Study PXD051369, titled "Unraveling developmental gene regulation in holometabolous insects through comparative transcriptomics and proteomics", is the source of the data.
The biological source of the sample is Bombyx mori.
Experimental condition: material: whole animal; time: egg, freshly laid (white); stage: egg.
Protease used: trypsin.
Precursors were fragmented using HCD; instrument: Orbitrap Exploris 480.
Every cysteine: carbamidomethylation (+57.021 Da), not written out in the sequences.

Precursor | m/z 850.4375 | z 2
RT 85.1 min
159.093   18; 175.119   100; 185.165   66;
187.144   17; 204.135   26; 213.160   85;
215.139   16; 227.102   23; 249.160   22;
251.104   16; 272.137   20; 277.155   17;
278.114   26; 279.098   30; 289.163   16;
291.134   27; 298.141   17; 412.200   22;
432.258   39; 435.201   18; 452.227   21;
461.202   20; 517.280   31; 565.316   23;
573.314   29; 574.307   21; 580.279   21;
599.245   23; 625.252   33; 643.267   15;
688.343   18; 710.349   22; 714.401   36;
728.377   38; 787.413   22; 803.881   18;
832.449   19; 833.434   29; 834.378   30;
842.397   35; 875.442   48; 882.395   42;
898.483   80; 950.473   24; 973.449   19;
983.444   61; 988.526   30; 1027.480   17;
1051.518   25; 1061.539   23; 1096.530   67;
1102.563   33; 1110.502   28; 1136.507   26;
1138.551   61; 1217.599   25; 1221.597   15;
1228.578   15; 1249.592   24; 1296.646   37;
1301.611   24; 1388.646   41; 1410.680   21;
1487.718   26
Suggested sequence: IVVSYSTYVDNIGNR (secure, 99%)
PTMs: none
Molecular formula: C75H118N20O25
Intensity explained: 29%
Cleavages seen: 11 of 14
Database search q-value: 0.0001
Protein: Insulin-related peptide binding protein (733013, Q1HPN0)
Fragment annotation:
159.093   18 n/a; 175.119   100 y1; 185.165   66 a2;
187.144   17 n/a; 204.135   26 n/a; 213.160   85 b2;
215.139   16 n/a; 227.102   23 n/a; 249.160   22 n/a;
251.104   16 n/a; 272.137   20 y2-NH3; 277.155   17 n/a;
278.114   26 n/a; 279.098   30 n/a; 289.163   16 y2;
291.134   27 n/a; 298.141   17 n/a; 412.200   22 n/a;
432.258   39 n/a; 435.201   18 n/a; 452.227   21 n/a;
461.202   20 n/a; 517.280   31 n/a; 565.316   23 n/a;
573.314   29 y5; 574.307   21 n/a; 580.279   21 n/a;
599.245   23 n/a; 625.252   33 n/a; 643.267   15 n/a;
688.343   18 y6; 710.349   22 n/a; 714.401   36 n/a;
728.377   38 n/a; 787.413   22 y7; 803.881   18 n/a;
832.449   19 n/a; 833.434   29 n/a; 834.378   30 n/a;
842.397   35 n/a; 875.442   48 n/a; 882.395   42 n/a;
898.483   80 n/a; 950.473   24 y8; 973.449   19 n/a;
983.444   61 n/a; 988.526   30 n/a; 1027.480   17 n/a;
1051.518   25 y9; 1061.539   23 n/a; 1096.530   67 n/a;
1102.563   33 n/a; 1110.502   28 n/a; 1136.507   26 n/a;
1138.551   61 y10; 1217.599   25 n/a; 1221.597   15 n/a;
1228.578   15 n/a; 1249.592   24 n/a; 1296.646   37 n/a;
1301.611   24 y11; 1388.646   41 y12; 1410.680   21 n/a;
1487.718   26 y13